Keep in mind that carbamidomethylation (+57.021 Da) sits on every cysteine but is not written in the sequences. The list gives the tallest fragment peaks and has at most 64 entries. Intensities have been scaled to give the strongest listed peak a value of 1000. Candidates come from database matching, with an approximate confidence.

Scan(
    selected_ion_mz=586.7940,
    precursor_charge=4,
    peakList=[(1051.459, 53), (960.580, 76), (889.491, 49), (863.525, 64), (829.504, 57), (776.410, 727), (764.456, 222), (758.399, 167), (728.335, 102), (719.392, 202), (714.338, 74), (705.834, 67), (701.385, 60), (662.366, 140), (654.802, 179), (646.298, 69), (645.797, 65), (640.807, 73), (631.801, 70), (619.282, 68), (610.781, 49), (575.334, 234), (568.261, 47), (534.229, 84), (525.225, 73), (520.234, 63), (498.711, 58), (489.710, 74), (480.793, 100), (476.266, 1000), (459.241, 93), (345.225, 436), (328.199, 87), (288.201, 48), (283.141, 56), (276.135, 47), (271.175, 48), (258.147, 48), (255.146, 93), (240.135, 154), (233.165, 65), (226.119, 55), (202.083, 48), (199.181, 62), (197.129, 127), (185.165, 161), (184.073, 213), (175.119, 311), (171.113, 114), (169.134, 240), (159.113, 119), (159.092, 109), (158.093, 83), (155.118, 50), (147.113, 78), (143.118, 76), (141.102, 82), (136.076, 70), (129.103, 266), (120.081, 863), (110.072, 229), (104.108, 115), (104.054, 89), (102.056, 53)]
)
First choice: EKEDGWNHAIGAFLGGSVMGLR
Match confidence: high
Competing matches: -
Mods: none; Formula: C103H158N30O31S; Monoisotopic mass: 2343.1430 Da; Precursor mass error: +1.7 ppm; Intensity explained: 71%; Protein's organism: Neurospora crassa; Neutral mass: 2343.147 Da; Residues whose order the peaks leave open: E1-K2, E3-H8, I10-G11
Peaks accounted for: 175.12 [y1] | 288.20 [y2] | 345.23 [y3] | 476.27 [y4] | 575.33 [y5] | 662.37 [y6] | 719.39 [y7] | 776.41 [y8] | 889.49 [y9] | 258.15 [b2] | 498.71 [b8++] | 534.23 [b9++] | 619.28 [b11++] | 654.80 [b12++] | 728.34 [b13++] | 158.09 [y1-NH3] | 271.18 [y2-NH3] | 328.20 [y3-NH3] | 459.24 [y4-NH3] | 701.39 [y7-H2O] | 758.40 [y8-H2O] | 240.14 [b2-H2O] | 489.71 [b8-H2O++] | 525.23 [b9-H2O++] | 645.80 [b12-H2O++] | 102.06 [a1] | 143.12 [IG-CO internal] | 171.11 [IG internal] | 184.07 [GGS-H2O internal] | 202.08 [GGS internal] | 276.14 [GAF internal] | 104.05 [imm(M)] | 110.07 [imm(H)] | 120.08 [imm(F)] | 159.09 [imm(W)] | 646.30 [b12-H2O++ M+1]

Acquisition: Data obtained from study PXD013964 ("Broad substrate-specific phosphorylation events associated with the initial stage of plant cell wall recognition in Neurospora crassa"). The sample under study is from Neurospora crassa. Experimental condition: strain: FGSC 2489; genotype: wild type; medium: Vogel's salts, pre-grown on 2% sucrose; treatment: D-galacturonic acid + L-rhamnose; dose: 1 mM each; time: 2 minute. The protease here was trypsin. The instrument in this experiment was Q Exactive.